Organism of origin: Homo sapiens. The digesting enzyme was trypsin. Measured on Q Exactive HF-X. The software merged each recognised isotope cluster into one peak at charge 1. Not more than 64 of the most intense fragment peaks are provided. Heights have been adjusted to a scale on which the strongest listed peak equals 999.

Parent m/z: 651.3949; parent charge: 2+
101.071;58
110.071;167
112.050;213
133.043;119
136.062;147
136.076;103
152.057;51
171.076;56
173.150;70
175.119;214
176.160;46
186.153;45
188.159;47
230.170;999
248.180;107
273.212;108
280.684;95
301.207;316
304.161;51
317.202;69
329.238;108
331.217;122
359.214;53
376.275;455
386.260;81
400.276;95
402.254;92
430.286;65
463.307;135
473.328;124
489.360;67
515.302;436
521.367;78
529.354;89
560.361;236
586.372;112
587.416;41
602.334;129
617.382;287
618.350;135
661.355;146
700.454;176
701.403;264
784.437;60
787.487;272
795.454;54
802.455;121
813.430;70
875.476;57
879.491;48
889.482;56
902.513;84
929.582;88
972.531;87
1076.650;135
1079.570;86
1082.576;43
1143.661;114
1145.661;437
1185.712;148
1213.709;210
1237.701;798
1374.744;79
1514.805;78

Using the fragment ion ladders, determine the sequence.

The precursor sits at m/z 651.3949 with charge 2+, so the neutral mass is 1300.775 Da.

The y series goes from the C-terminus, and its starting value is water plus a proton (19.018):
y1 376.275: +357.257 = K(+229.16)
y2 489.360: +113.085 = L/I
y4 700.454: +211.094 = a gap that could be N + P
y5 787.487: +87.033 = S
y6 902.513: +115.026 = D
Step from the last y ion to MH+: 399.27 = a gap that could be A + V, or G + L/I, after taking off the terminal +229.16

b series, N-terminal residue first, counted from a proton (1.007):
b1 301.207: +300.200 = A with the terminal +229.16
b2 400.276: +99.069 = V
b3 515.302: +115.026 = D
b4 602.334: +87.032 = S
b6 813.430: +211.096 = a gap that could be N + P
Between the last b ion and the whole peptide (MH+ - H2O): 470.34 = a gap that could be K(+229.16) + L/I

Together the steps give [TMT6plex]-AVDS[211.096]LK[TMT6plex], with each open stretch written as its mass. Leu and Ile weigh the same, so both are written L.

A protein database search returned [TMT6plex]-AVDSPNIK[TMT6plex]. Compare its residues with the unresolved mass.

- PN: calculated 211.096, observed 211.096
Peptide mass: 1300.776 Da (calculated).

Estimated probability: 0.99
Peak identities: tag ion (230.170), a1 (273.212), b1 (301.207), y1 (376.275), b2 (400.276), y2 (489.360), b3 (515.302), y3-NH3 (586.372), b4 (602.334), y4 (700.454), y5 (787.487), b6 (813.430), y6 (902.513)